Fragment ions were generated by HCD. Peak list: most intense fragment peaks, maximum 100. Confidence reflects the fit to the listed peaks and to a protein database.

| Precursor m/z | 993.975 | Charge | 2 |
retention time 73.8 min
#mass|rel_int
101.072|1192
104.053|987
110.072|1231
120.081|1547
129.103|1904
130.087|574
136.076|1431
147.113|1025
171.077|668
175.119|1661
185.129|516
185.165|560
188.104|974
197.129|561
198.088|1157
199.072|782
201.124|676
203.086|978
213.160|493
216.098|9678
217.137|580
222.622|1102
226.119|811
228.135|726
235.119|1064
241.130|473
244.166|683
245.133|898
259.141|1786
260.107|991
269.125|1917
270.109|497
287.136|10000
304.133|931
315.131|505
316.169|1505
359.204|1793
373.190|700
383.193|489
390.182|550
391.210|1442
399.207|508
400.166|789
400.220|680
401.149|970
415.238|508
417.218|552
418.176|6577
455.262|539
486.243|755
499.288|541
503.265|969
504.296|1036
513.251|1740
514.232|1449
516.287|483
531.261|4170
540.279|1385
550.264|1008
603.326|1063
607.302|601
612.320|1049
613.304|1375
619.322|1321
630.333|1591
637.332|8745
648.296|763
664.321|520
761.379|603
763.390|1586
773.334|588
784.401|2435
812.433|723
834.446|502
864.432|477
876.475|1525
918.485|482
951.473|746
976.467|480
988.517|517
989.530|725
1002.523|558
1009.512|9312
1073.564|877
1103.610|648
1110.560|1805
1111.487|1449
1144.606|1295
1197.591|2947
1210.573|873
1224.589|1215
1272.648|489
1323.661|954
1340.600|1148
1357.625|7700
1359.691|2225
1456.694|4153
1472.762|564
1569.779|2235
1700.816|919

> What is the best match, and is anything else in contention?
NTAMLVC[Carbamidomethyl]STPQFPHGVID, probability 99%

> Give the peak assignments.
101.072 imm Q | 104.053 imm M | 110.072 imm H | 120.081 imm F | 185.165 int LV-CO | 188.104 a2 | 198.088 b2-H2O | 199.072 b2-NH3 | 203.086 int AM | 213.160 int LV | 216.098 b2 | 217.137 int ML-CO | 226.119 int PQ | 235.119 int PH | 245.133 int ML | 259.141 a3 | 260.107 int VC[Carbamidomethyl] | 269.125 b3-H2O | 270.109 b3-NH3 | 287.136 b3 | 304.133 int TAM | 316.169 int AML | 373.190 int LVC[Carbamidomethyl] | 390.182 a4 | 391.210 int PHGV | 400.166 b4-H2O | 401.149 b4-NH3 | 415.238 int AMLV | 417.218 int TAML | 418.176 b4 | 503.265 a5 | 504.296 int PHGVI | 513.251 b5-H2O | 514.232 b5-NH3 | 531.261 b5 | 540.279 y5 | 607.302 int PQFPH | 612.320 b6-H2O | 613.304 b6-NH3 | 619.322 y6-H2O | 630.333 b6 | 637.332 y6 | 664.321 int PQFPHG | 773.334 b7-NH3 | 784.401 y7 | 1009.512 y9 | 1110.560 y10 | 1197.591 y11 | 1340.600 y12-NH3 | 1357.625 y12 | 1456.694 y13 | 1569.779 y14 | 1700.816 y15

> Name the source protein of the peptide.
Sphingosine-1-phosphate lyase 1 (SGPL1, O95470), residues 279 to 296.

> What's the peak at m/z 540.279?
m/z 540.279 = y5; the last 5 residues (HGVID), charge 1+.

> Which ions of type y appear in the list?
y5, y6, y7, y9, y10, y11, y12, y13, y14 and y15.